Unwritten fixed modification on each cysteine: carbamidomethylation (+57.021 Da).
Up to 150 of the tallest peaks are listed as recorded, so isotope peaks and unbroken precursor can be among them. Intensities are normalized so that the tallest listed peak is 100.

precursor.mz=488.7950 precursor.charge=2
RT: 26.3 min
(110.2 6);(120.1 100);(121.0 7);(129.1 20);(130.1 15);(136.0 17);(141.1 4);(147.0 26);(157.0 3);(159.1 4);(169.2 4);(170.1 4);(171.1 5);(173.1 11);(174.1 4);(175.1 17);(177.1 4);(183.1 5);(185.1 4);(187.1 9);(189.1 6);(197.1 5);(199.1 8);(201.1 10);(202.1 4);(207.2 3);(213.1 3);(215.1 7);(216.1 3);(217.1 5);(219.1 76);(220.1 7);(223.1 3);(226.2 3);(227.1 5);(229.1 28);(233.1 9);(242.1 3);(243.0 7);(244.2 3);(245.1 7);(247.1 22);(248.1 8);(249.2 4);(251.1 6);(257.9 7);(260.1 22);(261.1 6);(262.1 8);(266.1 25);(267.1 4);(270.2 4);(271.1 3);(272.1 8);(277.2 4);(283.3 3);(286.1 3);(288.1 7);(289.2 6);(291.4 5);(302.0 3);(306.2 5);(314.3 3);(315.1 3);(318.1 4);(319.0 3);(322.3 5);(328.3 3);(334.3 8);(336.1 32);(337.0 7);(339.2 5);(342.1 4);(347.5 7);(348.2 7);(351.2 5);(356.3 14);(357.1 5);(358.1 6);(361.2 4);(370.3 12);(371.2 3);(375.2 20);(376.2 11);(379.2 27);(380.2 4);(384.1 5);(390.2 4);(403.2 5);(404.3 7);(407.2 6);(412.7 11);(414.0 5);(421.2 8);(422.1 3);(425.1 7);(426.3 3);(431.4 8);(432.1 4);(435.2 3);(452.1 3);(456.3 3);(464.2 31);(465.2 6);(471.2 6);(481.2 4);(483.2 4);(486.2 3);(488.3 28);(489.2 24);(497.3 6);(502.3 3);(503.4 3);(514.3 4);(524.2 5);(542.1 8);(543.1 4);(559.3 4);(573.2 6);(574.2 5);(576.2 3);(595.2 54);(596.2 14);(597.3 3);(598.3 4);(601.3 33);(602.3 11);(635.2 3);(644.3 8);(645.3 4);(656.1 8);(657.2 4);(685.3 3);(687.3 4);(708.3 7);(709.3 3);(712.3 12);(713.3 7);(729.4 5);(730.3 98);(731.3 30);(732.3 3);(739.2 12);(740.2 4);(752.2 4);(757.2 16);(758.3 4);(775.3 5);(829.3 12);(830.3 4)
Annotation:
y1 +R 175.1
y2 +S 262.1
y3 +L 375.2
y5 +LL 601.3
y6 +E 730.3
b2 +FV 247.1
b3 +E 376.2
b2-H2O 229.1
a2 219.1
y6 M+1 731.3
Leading candidate: FVELLLSR, probability 0.99
Modified residues: none; Cleavages seen: 5 of 7; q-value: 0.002; Measured neutral mass: 975.575 Da; Residues whose order the peaks leave open: F1-V2

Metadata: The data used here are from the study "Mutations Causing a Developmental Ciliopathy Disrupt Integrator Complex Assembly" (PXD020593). The study's record names Drosophila melanogaster and Homo sapiens. The sample: strain: S2. The protease here was trypsin. The instrument was Orbitrap Fusion. Expect fragment mass errors of up to 0.5 m/z.